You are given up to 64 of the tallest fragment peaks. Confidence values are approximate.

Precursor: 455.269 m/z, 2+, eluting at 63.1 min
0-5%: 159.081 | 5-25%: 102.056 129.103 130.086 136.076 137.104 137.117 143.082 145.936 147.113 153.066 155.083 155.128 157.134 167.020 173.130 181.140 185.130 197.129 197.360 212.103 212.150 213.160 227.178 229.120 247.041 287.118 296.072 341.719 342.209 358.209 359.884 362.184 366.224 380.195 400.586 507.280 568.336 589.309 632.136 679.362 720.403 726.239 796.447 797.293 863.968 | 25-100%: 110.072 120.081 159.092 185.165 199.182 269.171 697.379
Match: LVELWGGK(+8)
ID confidence: 99%
Mods: a heavy SILAC label on K8
Monoisotopic mass: 908.5211 Da
Intensity explained: 41%
Cleavages seen: 6 of 7
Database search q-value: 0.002
Protein's organism: Homo sapiens
Neutral mass: 908.523 Da
Stretches of unproven order: L4-W5
Assigned peaks:
| m/z | ion |
|---|---|
| 102.056 | immonium E |
| 137.117 | y1-H2O |
| 155.128 | y1 |
| 159.092 | immonium W |
| 185.165 | a2 |
| 212.150 | y2 |
| 213.160 | b2 |
| 269.171 | y3 |
| 568.336 | y5 |
| 679.362 | y6-H2O |
| 697.379 | y6 |
| 796.447 | y7 |

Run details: The sample comes from Homo sapiens. Sample conditions: strain: SNU-16; material: cells; health: stomach cancer; fraction: fraction 6. Digestion protease: trypsin. Acquisition: HCD on Q Exactive.